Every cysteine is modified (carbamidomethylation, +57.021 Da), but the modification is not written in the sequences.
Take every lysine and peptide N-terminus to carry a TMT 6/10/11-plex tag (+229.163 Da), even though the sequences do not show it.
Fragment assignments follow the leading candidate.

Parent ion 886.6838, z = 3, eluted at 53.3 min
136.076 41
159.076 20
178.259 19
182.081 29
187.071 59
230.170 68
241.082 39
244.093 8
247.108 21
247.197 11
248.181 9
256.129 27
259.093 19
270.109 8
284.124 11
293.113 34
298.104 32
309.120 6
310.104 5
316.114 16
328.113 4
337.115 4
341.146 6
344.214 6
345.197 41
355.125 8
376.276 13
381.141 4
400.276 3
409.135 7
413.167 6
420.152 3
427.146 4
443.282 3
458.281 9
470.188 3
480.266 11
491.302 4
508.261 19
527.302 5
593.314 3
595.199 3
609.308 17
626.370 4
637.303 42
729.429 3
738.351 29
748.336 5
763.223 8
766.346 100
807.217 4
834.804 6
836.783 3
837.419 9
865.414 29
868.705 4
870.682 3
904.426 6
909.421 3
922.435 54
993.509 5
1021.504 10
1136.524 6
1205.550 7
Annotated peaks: 182.081 y(1) | 345.197 b(1) | 508.261 b(2) | 637.303 b(3) | 766.346 b(4) | 865.414 b(5) | 922.435 b(6) | 1021.504 b(7) | 1136.524 b(8) | 293.113 y(2)-H2O | 748.336 b(4)-H2O | 904.426 b(6)-H2O | 1205.550 b(9)-H3PO4 | 480.266 a(2) | 609.308 a(3) | 738.351 a(4) | 837.419 a(5) | 993.509 a(7) | 159.076 internal-EG-CO | 187.071 internal-EG | 241.082 internal-EE-H2O | 244.093 internal-GEG | 259.093 internal-EE | 298.104 internal-EGE-H2O | 316.114 internal-EGE | 136.076 Imm-Y | 230.170 intact tag
Interpretation: DYEEVGVDS[Phospho]VEGEGEEEGEEY
ID confidence: near certain, 99%
Backbone bonds with an ion: 9 of 20 | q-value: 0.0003 | Observed mass: 2657.030 Da | Order taken from the database: S9-E20

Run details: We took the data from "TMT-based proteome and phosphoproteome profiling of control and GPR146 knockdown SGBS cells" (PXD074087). Sample: Homo sapiens. Sample details: strain: SGBS; material: preadipocyte cells; extract: TiO2-enriched phosphopeptides; multiplexed conditions: control and GPR146 knockdown, 3 replicates each. Proteolysis was carried out with trypsin. MS instrument: Orbitrap Fusion Lumos | fragmentation: HCD.